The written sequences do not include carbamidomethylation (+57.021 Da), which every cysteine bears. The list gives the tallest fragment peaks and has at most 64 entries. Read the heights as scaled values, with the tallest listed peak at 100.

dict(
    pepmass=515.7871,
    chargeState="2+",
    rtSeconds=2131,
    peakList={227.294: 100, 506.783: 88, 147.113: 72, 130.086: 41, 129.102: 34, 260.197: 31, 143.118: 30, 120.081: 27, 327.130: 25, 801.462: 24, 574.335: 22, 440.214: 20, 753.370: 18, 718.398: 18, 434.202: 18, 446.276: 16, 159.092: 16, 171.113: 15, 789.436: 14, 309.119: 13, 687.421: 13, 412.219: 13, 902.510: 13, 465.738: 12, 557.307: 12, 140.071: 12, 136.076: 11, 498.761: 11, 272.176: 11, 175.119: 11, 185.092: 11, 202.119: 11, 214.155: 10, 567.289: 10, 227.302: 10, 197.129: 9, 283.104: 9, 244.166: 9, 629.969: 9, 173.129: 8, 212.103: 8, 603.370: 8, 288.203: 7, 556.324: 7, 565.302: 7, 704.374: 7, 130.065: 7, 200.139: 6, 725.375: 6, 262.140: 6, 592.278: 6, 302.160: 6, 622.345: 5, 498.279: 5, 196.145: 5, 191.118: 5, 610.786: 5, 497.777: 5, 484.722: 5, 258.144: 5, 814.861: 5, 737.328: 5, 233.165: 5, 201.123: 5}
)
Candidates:
1. QTNLQWIK (prob. 99%)
Precursor mass error: -1.0 ppm
Intensity explained: 48%
Bonds covered: 7 of 7
Protein: Dystrophin (DMD, P11532)
Residues: 2297-2304
Taxon: Homo sapiens
Observed mass: 1029.560 Da
Residues the ladder does not order: none
Peak labels: 129.102 = y1-H2O, 130.086 = y1-NH3, 147.113 = y1, 159.092 = immonium W, 202.119 = a2, 212.103 = b2-H2O, 260.197 = y2, 327.130 = b3-NH3, 440.214 = b4-NH3, 446.276 = y3, 506.783 = precursor-H2O^2+, 556.324 = y4-H2O, 557.307 = y4-NH3, 567.289 = b5-H2O, 574.335 = y4, 687.421 = y5, 753.370 = b6-H2O, 801.462 = y6, 902.510 = y7

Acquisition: The sample material stems from Homo sapiens. Proteins were cut into peptides with trypsin. Acquired on Orbitrap Exploris 480 with HCD.